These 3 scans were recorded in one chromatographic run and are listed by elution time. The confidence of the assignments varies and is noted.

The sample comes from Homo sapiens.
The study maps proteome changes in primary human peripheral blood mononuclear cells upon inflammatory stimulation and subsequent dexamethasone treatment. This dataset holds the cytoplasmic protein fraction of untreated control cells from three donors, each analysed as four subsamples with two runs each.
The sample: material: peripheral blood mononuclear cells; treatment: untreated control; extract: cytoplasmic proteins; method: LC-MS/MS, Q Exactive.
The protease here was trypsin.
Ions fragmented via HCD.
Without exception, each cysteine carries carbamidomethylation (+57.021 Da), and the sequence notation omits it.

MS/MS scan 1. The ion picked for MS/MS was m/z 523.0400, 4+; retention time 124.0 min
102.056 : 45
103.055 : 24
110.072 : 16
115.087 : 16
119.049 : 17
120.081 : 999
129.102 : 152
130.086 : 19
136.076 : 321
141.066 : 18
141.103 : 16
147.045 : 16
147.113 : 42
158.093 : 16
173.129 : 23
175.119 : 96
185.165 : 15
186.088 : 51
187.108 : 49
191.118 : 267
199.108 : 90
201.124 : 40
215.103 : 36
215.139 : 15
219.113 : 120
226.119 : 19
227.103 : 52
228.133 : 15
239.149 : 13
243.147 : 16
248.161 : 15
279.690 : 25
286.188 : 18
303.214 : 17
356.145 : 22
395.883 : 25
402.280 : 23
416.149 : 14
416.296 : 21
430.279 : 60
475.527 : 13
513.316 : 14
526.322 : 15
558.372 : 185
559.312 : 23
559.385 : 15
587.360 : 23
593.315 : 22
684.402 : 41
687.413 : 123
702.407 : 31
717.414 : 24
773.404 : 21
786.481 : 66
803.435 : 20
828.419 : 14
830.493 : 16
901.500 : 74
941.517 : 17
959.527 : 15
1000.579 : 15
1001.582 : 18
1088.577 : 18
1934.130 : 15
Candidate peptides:
1) FAANINKESIVDVEGVVRK as its M+1 isotope, probability 0.65
2) FAAN[+0.9840]INKESIVDVEGVVRK, probability 0.10
3) FAANIN[+0.9840]KESIVDVEGVVRK, probability 0.10
What each peak is for the leading candidate: 102.056 [Imm-E], 120.081 [Imm-F], 129.102 [y1-H2O], 130.086 [y1-NH3], 147.113 [y1], 158.093 [AN-CO internal], 173.129 [SI-CO internal], 186.088 [AN internal], 187.108 [VD-CO internal], 191.118 [a2], 201.124 [SI internal], 215.103 [VD internal], 219.113 [b2], 228.133 [NI internal], 243.147 [NK internal], 279.690 [y5++], 286.188 [y2-NH3], 303.214 [y2], 402.280 [y3], 558.372 [y5], 687.413 [y6], 786.481 [y7], 901.500 [y8], 1000.579 [y9], 1001.582 [y9 isotope], 1088.577 [b10]

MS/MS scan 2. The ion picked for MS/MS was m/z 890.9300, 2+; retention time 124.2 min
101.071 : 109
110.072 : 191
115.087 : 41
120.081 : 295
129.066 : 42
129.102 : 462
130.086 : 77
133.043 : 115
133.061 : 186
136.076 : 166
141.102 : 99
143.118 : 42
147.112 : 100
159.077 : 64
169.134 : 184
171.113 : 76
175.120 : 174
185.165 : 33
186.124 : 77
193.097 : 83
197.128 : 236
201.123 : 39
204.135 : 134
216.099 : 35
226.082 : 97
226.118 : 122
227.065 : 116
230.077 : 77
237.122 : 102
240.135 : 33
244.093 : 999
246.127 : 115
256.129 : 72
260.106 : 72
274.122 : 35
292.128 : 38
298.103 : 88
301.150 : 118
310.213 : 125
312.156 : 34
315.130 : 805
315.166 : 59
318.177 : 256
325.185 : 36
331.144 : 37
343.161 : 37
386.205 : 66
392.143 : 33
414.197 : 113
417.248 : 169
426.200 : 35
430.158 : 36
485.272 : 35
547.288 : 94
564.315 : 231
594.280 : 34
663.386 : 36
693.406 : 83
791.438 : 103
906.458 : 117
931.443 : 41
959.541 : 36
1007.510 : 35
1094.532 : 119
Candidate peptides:
1) DQAVCISTN[+0.9840]GAVFVNGK, probability 0.99
What each peak is: 101.071 [Imm-Q], 120.081 [Imm-F], 129.066 [GA internal], 129.102 [y1-H2O], 130.086 [y1-NH3], 133.043 [Imm-C(cam)], 143.118 [AV-CO internal], 147.112 [y1], 171.113 [AV internal], 186.124 [y2-H2O], 201.123 [IS internal], 204.135 [y2], 216.099 [a2], 226.082 [b2-H2O], 227.065 [b2-NH3], 244.093 [b2], 246.127 [CI-CO internal], 260.106 [VC internal], 274.122 [CI internal], 298.103 [b3-NH3], 301.150 [y3-NH3], 315.130 [b3], 318.177 [y3], 331.144 [AVC internal], 343.161 [N[+0.9840]GAV internal], 386.205 [a4], 414.197 [b4], 417.248 [y4], 547.288 [y5-NH3], 564.315 [y5], 663.386 [y6], 791.438 [y8], 906.458 [y9], 1007.510 [y10], 1094.532 [y11]

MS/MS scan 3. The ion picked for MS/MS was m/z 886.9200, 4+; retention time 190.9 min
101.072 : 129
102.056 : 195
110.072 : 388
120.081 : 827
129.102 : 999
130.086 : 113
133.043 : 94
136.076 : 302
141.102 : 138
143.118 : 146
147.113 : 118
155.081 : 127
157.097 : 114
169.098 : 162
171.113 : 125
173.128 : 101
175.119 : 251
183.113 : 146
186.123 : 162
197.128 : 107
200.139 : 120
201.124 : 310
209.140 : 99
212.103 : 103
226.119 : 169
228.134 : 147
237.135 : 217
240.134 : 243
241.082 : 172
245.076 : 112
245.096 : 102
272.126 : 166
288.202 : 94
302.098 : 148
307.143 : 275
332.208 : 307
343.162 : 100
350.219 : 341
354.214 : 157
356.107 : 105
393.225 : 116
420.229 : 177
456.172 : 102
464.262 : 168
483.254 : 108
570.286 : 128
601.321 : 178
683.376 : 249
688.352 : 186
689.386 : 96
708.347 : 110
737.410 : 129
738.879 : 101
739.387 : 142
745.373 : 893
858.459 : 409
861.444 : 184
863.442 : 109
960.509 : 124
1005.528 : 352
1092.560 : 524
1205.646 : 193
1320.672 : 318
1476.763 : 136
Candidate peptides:
1) ISEKPGAPEDNQEEEDEGLGVDLSFIGSHAFAR as its M+1 isotope, probability 0.90
What each peak is: 101.072 [Imm-Q], 102.056 [Imm-E], 110.072 [Imm-H], 120.081 [Imm-F], 129.102 [GV-CO internal], 141.102 [AP-CO internal], 143.118 [GL-CO internal], 155.081 [PG internal], 157.097 [GV internal], 169.098 [AP internal], 171.113 [GL internal], 173.128 [a2], 175.119 [y1], 183.113 [b2-H2O], 201.124 [b2], 226.119 [PGA internal], 228.134 [GLG internal], 245.076 [ED internal], 272.126 [GVD internal], 302.098 [DEG internal], 354.214 [KPGA internal], 393.225 [y3], 456.172 [PEDN internal], 464.262 [y4], 601.321 [y5], 683.376 [b7], 688.352 [y6], 738.879 [y14++], 739.387 [y14++ isotope], 745.373 [y7], 858.459 [y8], 1005.528 [y9], 1092.560 [y10], 1205.646 [y11], 1320.672 [y12], 1476.763 [y14]